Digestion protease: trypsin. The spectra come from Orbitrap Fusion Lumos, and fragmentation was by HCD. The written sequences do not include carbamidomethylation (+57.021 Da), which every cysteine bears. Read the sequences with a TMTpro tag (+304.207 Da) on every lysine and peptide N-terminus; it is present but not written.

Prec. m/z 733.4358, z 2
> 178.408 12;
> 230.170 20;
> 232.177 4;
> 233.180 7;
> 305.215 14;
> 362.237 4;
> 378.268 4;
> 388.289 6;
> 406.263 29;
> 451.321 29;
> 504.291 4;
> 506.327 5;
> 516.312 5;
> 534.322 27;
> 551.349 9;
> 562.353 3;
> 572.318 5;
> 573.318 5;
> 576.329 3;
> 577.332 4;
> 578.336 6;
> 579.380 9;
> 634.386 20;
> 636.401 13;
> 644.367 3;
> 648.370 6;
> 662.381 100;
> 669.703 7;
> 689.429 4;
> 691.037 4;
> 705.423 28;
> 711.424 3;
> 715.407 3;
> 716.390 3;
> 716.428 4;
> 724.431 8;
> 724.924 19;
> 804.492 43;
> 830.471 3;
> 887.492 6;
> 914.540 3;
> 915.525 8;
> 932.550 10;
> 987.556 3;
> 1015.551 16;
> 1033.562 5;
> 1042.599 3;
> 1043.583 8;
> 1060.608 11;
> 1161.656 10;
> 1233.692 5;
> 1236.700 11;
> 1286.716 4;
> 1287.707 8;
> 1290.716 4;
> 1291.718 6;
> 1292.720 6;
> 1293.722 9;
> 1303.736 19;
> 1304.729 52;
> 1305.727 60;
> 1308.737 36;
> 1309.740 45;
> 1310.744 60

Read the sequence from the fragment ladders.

The precursor m/z of 733.4358 at charge 2+ translates to a neutral mass of 1464.857 Da.

y series, C-terminal residue first, counted from water plus a proton (19.018):
y1 451.321: +432.303 = K(+304.21)
y2 579.380: +128.059 = Q
y3 636.401: +57.021 = G
y5 804.492: +168.091 = possibly A + P
y6 932.550: +128.058 = Q
y7 1060.608: +128.058 = Q
Going from the last y ion to the whole peptide (MH+): 405.26 = T with the terminal +304.21

Beginning at a proton (1.007), read the b ions from the N-terminus:
b1 406.263: +405.256 = T with the terminal +304.21
b2 534.322: +128.059 = Q
b3 662.381: +128.059 = Q
b5 830.471: +168.090 = possibly A + P
b6 887.492: +57.021 = G
b7 1015.551: +128.059 = Q
Final b -> MH+ less water: 432.30 = K(+304.21)

Combined: TQQ<gap 168.090>GQK. These steps give only the mass of each gap.

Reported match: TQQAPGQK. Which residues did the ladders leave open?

168.090: AP, 168.090 by calculation
Peptide mass: 1464.855 Da (calculated).

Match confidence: 99%
Annotated peaks: 451.321 -> y1 | 579.380 -> y2 | 636.401 -> y3 | 804.492 -> y5 | 932.550 -> y6 | 1060.608 -> y7 | 406.263 -> b1 | 534.322 -> b2 | 662.381 -> b3 | 830.471 -> b5 | 887.492 -> b6 | 1015.551 -> b7 | 562.353 -> y2-NH3 | 716.428 -> y4-NH3 | 915.525 -> y6-NH3 | 1043.583 -> y7-NH3 | 516.312 -> b2-H2O | 644.367 -> b3-H2O | 715.407 -> b4-H2O | 716.390 -> b4-NH3 | 378.268 -> a1 | 506.327 -> a2 | 634.386 -> a3 | 987.556 -> a7 | 724.431 -> precursor-H2O++ | 724.924 -> precursor-NH3++ | 305.215 -> whole tag